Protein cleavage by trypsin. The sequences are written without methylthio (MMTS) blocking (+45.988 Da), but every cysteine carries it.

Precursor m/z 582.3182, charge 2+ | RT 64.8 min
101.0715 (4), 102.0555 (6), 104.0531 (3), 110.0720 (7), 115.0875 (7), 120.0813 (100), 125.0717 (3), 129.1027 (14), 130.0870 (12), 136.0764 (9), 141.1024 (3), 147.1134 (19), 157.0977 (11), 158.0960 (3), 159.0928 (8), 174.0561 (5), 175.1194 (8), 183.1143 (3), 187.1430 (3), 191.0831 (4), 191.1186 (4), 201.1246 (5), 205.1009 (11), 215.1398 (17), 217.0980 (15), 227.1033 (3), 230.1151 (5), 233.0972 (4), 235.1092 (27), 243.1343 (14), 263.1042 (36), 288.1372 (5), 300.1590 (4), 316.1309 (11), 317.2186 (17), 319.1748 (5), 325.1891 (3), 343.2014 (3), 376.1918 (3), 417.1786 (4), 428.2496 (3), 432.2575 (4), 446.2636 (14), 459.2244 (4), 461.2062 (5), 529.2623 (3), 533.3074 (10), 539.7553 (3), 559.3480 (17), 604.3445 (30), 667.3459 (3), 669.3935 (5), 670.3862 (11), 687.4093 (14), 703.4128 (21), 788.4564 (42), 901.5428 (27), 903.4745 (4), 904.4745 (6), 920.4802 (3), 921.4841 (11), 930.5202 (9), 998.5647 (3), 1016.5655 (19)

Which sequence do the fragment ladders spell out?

The precursor m/z of 582.3182 at charge 2+ translates to a neutral mass of 1162.622 Da.

y ladder, starting at 19.018 for water plus a proton, read from the C-terminus:
y1 147.1134: +128.0956 = K
y3 317.2186: +170.1052 = tentatively A + V, or G + L/I, order unknown
y4 446.2636: +129.0450 = E
y5 559.3480: +113.0844 = L/I
y6 687.4093: +128.0613 = Q
y7 788.4564: +101.0471 = T
y8 901.5428: +113.0864 = L/I
y9 1016.5655: +115.0227 = D
Whole peptide (MH+) minus the last y ion: 147.06 = F

Take a proton (1.007) as the start and read the b series from the N-terminus:
b2 263.1042: +262.0969 = tentatively C(+45.99) + L/I, or D + F, or M + M, order unknown
b3 376.1918: +113.0876 = L/I

Result: FDLTQLE[gap 170.1052]K, incomplete where a mass is shown. Any L could be I.

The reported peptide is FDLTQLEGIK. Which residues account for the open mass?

170.1052 Da is GI, whose residues add up to 170.106.
Peptide mass: 1162.623 Da (calculated).

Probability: 99%
Annotated peaks: 101.0715 imm. Q; 102.0555 imm. E; 120.0813 imm. F; 129.1027 y(1)-H2O; 130.0870 y(1)-NH3; 147.1134 y(1); 215.1398 LT internal; 230.1151 TQ internal; 235.1092 a(2); 243.1343 LE internal; 263.1042 b(2); 300.1590 LEG internal; 317.2186 y(3); 325.1891 LTQ-H2O internal; 343.2014 LTQ internal; 376.1918 b(3); 428.2496 y(4)-H2O; 446.2636 y(4); 459.2244 b(4)-H2O; 559.3480 y(5); 669.3935 y(6)-H2O; 670.3862 y(6)-NH3; 687.4093 y(6); 788.4564 y(7); 901.5428 y(8); 998.5647 y(9)-H2O; 1016.5655 y(9)